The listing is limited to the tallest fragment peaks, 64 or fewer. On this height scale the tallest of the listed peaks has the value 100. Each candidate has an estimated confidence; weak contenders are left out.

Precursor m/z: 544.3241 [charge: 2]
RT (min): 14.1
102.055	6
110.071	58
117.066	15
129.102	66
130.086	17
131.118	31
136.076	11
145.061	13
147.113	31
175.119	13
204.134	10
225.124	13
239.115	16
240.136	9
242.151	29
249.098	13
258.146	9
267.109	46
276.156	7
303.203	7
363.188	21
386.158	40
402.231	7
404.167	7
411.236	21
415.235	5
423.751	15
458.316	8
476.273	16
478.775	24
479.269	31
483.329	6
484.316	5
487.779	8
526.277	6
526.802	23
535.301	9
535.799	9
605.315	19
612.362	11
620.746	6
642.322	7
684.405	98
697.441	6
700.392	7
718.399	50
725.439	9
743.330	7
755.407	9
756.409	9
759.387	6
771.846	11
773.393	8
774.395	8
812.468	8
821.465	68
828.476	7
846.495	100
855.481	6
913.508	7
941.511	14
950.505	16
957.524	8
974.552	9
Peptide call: LQKLEISEK
Estimated probability: 99%
Monoisotopic mass: 1086.6285 Da | Explained intensity: 42% | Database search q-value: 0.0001 | Residues the ladder does not order: none
Ions assigned:
| m/z | ion |
|---|---|
| 147.113 | y1 |
| 276.156 | y2 |
| 363.188 | y3 |
| 476.273 | y4 |
| 605.315 | y5 |
| 718.399 | y6 |
| 846.495 | y7 |
| 423.751 | y7++ |
| 974.552 | y8 |
| 487.779 | y8++ |
| 242.151 | b2 |
| 483.329 | b4 |
| 129.102 | y1-H2O |
| 130.086 | y1-NH3 |
| 258.146 | y2-H2O |
| 700.392 | y6-H2O |
| 415.235 | y7-NH3++ |
| 957.524 | y8-NH3 |
| 478.775 | y8-H2O++ |
| 479.269 | y8-NH3++ |
| 225.124 | b2-NH3 |
| 484.316 | internal-KLEI |
| 102.055 | immonium E |

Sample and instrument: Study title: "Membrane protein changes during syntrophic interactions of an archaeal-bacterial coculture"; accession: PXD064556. Organisms in this study: Nitratidesulfovibrio vulgaris str. Hildenborough and Methanococcus maripaludis S2. The sample: treatment: monoculture; material: whole cells; medium: CCMA medium, anaerobic, 37 °C; time: stationary phase. The peptides result from digestion with trypsin. These are HCD spectra acquired on Orbitrap Exploris 480.